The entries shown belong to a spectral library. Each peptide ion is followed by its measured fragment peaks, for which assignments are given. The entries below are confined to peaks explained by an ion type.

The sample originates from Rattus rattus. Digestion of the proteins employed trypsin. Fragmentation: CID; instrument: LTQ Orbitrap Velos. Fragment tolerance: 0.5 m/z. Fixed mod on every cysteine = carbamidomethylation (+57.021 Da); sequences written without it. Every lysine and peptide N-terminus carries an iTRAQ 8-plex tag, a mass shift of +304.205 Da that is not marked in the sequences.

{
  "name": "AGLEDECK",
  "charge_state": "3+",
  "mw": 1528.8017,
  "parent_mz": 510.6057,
  "masses": [306.41,371.02,376.39,395.88,419.40,428.30,433.37,451.42,452.42,460.35,546.39,547.36,611.40,612.42,675.48,676.46,740.46,790.50,791.50,855.49,919.55,920.56],
  "heights": [0.330,0.071,0.285,0.119,0.084,0.193,0.152,1.000,0.109,0.416,0.477,0.089,0.887,0.204,0.607,0.147,0.087,0.217,0.072,0.065,0.209,0.070],
  "ion": ["y2++","y3++","b1+","b5++","y4-H2O++","y4++","b2+","y1+","y1+ M+1","b6++","b3+","b3+ M+1","y2+","y2+ M+1","b4+","b4+ M+1","y3+","b5+","b5+ M+1","y4+","b6+","b6+ M+1"]
}
ID confidence: very high